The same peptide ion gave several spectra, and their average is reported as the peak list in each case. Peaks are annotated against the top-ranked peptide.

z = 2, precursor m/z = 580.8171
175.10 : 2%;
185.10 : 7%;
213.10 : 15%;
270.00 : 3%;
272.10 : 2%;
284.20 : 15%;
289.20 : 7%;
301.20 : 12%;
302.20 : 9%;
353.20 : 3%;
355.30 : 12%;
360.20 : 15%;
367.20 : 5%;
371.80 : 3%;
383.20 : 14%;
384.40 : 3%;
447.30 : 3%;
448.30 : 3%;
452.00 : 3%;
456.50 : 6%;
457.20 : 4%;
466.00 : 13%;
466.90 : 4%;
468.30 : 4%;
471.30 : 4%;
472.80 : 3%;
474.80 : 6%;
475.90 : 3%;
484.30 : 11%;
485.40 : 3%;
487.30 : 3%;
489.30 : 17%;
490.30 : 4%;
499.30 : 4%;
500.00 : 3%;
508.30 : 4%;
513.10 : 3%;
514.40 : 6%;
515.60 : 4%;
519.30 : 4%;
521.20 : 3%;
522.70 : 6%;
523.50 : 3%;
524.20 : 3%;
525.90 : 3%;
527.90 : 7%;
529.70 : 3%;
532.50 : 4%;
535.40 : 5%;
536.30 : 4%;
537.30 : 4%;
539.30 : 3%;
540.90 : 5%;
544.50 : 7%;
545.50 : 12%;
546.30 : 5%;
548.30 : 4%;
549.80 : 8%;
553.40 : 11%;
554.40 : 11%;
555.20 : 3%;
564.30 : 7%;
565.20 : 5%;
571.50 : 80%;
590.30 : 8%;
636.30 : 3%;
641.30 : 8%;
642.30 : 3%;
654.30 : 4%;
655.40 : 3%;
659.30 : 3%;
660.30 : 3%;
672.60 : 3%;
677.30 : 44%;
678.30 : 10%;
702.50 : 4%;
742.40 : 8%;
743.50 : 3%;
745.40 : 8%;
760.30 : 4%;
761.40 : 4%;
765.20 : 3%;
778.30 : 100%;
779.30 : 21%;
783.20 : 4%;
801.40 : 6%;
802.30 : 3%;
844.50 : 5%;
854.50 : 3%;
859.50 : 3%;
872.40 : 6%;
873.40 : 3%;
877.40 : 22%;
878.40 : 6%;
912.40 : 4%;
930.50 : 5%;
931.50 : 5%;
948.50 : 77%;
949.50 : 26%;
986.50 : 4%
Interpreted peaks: y1 at 175.10 | a2 at 185.10 | b2 at 213.10 | y2-NH3 at 272.10 | b3 at 284.20 | y2 at 289.20 | a4 at 355.30 | y3 at 360.20 | b4 at 383.20 | b4 isotope at 384.40 | b5 at 484.30 | b5 isotope at 485.40 | y4 at 489.30 | y4 isotope at 490.30 | b6-H2O at 553.40 | y5 at 590.30 | y6-H2O at 659.30 | y6-NH3 at 660.30 | y6 at 677.30 | y6 isotope at 678.30 | y7 at 778.30 | y7 isotope at 779.30 | b8 at 801.40 | b8 isotope at 802.30 | b9-H2O at 854.50 | b9 at 872.40 | b9 isotope at 873.40 | y8 at 877.40 | y8 isotope at 878.40 | y9-H2O at 930.50 | y9 at 948.50 | y9 isotope at 949.50 | b10 at 986.50
Candidate sequences:
1. IVAVTSTEANR [99%]
Modified residues: none
Matched intensity: 55%
Protein: Alanine--tRNA ligase (ala1, O13914)
Species: Schizosaccharomyces pombe

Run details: The material is from Schizosaccharomyces pombe. The experiment used CID for fragmentation. Low-resolution MS/MS; allow 0.5 m/z on fragment masses.